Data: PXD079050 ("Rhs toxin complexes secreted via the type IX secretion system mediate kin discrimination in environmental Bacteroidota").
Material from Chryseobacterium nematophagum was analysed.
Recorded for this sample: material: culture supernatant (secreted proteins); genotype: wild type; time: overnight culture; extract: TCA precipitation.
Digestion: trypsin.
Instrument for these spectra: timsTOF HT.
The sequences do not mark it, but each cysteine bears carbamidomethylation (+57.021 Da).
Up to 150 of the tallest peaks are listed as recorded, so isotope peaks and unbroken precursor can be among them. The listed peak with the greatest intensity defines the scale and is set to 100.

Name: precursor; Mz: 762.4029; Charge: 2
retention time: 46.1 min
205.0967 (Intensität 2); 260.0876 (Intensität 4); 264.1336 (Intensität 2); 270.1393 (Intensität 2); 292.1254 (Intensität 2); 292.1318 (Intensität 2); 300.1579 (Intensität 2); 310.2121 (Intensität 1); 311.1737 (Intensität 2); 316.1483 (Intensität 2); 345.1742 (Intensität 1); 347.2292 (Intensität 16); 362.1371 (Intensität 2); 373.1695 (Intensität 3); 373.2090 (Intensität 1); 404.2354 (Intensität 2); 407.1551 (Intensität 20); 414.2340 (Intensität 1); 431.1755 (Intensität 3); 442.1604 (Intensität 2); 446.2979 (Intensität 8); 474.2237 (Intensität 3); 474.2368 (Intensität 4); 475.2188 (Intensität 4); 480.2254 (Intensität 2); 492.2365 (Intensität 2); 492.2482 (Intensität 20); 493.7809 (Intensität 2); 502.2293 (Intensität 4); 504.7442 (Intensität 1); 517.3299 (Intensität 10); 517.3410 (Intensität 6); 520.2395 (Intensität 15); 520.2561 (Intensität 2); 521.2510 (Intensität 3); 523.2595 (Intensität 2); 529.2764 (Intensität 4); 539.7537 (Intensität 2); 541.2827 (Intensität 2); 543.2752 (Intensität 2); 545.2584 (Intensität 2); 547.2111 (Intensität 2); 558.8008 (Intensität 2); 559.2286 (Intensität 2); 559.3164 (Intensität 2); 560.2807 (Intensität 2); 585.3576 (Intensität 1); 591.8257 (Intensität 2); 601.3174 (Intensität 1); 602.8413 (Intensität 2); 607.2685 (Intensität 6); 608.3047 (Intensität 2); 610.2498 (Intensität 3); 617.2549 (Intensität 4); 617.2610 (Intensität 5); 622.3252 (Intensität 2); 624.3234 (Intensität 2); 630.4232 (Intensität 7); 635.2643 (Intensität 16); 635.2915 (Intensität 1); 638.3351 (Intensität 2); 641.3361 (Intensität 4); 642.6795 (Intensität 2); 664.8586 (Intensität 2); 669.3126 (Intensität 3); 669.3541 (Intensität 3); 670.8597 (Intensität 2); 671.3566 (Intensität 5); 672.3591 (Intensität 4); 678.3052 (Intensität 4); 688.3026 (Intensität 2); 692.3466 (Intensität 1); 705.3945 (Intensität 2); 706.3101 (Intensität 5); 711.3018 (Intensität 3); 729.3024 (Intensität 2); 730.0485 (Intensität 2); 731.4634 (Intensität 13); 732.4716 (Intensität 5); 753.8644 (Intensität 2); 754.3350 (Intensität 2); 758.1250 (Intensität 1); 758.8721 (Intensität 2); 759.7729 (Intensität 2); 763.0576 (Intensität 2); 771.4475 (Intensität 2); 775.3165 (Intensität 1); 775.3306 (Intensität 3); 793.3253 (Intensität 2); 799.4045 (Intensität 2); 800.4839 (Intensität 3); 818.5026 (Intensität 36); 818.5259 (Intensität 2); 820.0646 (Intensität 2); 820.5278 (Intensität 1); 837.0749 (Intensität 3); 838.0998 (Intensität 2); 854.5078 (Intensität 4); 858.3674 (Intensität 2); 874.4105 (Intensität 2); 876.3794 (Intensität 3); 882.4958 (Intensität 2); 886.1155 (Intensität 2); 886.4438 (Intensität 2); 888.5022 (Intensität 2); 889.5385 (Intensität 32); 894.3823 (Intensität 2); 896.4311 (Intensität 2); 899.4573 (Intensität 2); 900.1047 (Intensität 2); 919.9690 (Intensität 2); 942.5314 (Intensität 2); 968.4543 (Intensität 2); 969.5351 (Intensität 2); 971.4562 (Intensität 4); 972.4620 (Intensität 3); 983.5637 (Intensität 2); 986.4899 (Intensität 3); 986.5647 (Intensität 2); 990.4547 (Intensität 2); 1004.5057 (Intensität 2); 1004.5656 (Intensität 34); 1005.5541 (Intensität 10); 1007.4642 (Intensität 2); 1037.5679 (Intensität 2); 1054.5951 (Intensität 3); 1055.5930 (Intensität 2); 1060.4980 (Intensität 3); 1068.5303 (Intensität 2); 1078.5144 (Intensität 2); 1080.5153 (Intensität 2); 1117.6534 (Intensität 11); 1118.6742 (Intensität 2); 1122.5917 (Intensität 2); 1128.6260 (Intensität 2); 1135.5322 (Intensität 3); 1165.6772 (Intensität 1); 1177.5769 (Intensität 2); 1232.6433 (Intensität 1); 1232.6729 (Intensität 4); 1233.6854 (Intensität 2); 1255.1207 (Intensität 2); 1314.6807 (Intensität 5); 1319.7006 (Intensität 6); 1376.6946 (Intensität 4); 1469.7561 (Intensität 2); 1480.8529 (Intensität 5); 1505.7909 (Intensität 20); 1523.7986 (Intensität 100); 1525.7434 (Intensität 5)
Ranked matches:
- FGSDLDASTLAVISK | confident
Modified residues: none
Formula: C67H110N16O24
Theoretical neutral mass: 1522.7879 Da
Precursor error: +2.2 ppm
Intensity explained: 62%
Taxon: Chryseobacterium nematophagum
Precursor neutral mass: 1522.791 Da
Residues whose order the peaks leave open: F1-G2, I13-K15
Annotated peaks: 347.23 [y3] | 446.30 [y4] | 517.33 [y5] | 630.42 [y6] | 731.46 [y7] | 818.50 [y8] | 889.54 [y9] | 1004.57 [y10] | 1117.65 [y11] | 559.32 [y11^2+] | 1232.67 [y12] | 1319.70 [y13] | 205.10 [b2] | 292.13 [b3] | 407.16 [b4] | 520.24 [b5] | 635.26 [b6] | 706.31 [b7] | 793.33 [b8] | 894.38 [b9] | 1007.46 [b10] | 1078.51 [b11] | 1177.58 [b12] | 800.48 [y8-H2O] | 986.56 [y10-H2O] | 493.78 [y10-H2O^2+] | 502.23 [b5-H2O] | 617.25 [b6-H2O] | 688.30 [b7-H2O] | 775.33 [b8-H2O] | 876.38 [b9-H2O] | 1060.50 [b11-H2O] | 264.13 [a3] | 492.25 [a5] | 607.27 [a6] | 678.31 [a7] | 1523.80 [prec] | 260.09 [int. GSD] | 316.15 [int. SDL] | 373.17 [int. GSDL] | 373.21 [int. ASTL] | 431.18 [int. SDLD] | 732.47 [y7 13C] | 1233.69 [y12 13C]